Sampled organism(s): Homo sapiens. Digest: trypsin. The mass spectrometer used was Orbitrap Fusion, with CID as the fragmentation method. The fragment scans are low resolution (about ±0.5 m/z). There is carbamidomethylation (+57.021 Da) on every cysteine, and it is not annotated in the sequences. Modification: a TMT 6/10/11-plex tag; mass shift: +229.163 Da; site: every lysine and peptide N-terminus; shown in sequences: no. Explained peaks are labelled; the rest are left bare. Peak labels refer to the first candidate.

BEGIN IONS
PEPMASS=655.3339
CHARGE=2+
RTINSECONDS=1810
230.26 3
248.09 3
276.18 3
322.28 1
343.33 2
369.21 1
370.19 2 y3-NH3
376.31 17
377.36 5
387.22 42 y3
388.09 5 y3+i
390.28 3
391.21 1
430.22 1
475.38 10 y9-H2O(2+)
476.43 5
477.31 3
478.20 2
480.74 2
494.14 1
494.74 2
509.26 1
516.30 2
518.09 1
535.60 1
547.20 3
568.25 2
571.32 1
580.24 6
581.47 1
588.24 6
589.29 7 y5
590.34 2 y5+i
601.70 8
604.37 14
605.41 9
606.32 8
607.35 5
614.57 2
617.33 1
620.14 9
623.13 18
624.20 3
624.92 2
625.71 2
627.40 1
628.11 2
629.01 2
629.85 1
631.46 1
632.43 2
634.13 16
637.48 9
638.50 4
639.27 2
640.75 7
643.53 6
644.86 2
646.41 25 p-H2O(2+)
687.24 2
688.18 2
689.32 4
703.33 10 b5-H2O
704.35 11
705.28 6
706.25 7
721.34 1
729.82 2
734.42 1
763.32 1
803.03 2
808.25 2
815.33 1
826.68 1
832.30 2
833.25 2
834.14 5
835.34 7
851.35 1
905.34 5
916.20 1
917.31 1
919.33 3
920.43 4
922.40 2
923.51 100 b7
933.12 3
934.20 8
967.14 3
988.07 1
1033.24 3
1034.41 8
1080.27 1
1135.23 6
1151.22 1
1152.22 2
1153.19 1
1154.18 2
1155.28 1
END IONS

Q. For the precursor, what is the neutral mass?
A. Evaluating 2 × (m/z − 1.00728) gives 1308.653 Da.

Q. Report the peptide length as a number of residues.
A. Residues: 10.

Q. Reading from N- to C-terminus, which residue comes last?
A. R = arginine.

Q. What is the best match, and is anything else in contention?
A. LGFSSSDPDR
Match probability: 0.99

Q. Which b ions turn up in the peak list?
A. b7.

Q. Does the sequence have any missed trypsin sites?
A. It has none.